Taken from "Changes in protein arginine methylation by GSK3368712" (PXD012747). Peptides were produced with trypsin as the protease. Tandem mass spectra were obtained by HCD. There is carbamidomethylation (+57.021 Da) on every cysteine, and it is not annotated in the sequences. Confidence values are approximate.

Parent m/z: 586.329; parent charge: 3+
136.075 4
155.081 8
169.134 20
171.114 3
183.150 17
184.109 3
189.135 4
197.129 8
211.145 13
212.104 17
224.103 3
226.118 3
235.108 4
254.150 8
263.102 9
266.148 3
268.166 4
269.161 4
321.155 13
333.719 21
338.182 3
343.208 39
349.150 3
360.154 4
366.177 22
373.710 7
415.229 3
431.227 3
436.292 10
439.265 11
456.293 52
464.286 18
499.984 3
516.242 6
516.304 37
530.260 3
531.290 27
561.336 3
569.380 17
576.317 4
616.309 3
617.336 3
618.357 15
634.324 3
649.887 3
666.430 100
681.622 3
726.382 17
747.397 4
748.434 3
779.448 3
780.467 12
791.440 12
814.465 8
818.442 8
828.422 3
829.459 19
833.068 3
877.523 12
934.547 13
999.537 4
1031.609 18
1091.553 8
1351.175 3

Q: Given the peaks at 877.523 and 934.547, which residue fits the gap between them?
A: For a gap of 57.024, the match is glycine (G), with residue mass 57.021.

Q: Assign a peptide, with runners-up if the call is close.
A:
1. FDPVGPLPGPNPILPGR[+14.0157] - 99%

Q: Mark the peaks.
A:
- internal-GP, 155.081
- internal-PV-CO, 169.134
- internal-PL-CO, 183.150
- internal-PN-CO, 184.109
- y1+, 189.135
- internal-PV, 197.129
- internal-PL, 211.145
- internal-PN, 212.104
- a2+, 235.108
- internal-PVG, 254.150
- b2+, 263.102
- internal-GPL, 268.166
- y6++, 333.719
- y3+, 343.208
- b3+, 360.154
- internal-PGPN, 366.177
- y8++, 439.265
- y4+, 456.293
- internal-PVGPL, 464.286
- b5+, 516.242
- y10++, 516.304
- internal-PVGPLP, 561.336
- y5+, 569.380
- internal-PLPGPN, 576.317
- y13++, 649.887
- y6+, 666.430
- b7+, 726.382
- y7+, 780.467
- y8+, 877.523
- y9+, 934.547
- y10+, 1031.609
- b11+, 1091.553

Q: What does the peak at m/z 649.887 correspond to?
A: m/z 649.887 is assigned as y13++, that is, the last 13 residues (GPLPGPNPILPGR), charge 2+.

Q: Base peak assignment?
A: Ion y6+ is the peak at m/z 666.430: the last 6 residues (PILPGR), charge 1+.

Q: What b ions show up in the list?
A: b2, b3, b5, b7 and b11.